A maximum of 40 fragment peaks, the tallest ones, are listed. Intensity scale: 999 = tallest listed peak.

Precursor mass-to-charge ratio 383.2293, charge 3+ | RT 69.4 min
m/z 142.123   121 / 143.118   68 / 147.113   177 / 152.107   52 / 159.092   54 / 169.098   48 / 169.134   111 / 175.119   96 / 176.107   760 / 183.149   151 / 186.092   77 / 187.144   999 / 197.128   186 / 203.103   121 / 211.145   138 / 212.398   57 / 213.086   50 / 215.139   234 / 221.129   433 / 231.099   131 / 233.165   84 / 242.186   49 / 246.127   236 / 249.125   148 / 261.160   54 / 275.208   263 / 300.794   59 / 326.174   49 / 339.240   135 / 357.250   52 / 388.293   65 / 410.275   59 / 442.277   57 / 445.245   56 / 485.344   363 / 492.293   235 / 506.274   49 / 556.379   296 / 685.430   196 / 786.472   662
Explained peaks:
147.113 y1+
275.208 y2+
388.293 y3+
485.344 y4+
556.379 y5+
685.430 y6+
786.472 y7+
249.125 b2+
492.293 y9-NH3++
445.245 b4-H2O+
221.129 a2+
169.098 int AP
183.149 int PI-CO
187.144 int TI-CO
197.128 int TI-H2O
203.103 int TE-CO
211.145 int PI
213.086 int TE-H2O
215.139 int TI
231.099 int TE
242.186 int IK
339.240 int PIK
410.275 int APIK
Call: FTITEAPIKK, 0.99
Formula: C54H90N12O15
Intensity explained: 72%
Bonds covered: 8 of 9

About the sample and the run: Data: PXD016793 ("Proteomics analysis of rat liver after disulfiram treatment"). Sample from Rattus norvegicus. Proteins were proteolysed with trypsin. The instrument was Q Exactive, and the fragmentation method was HCD.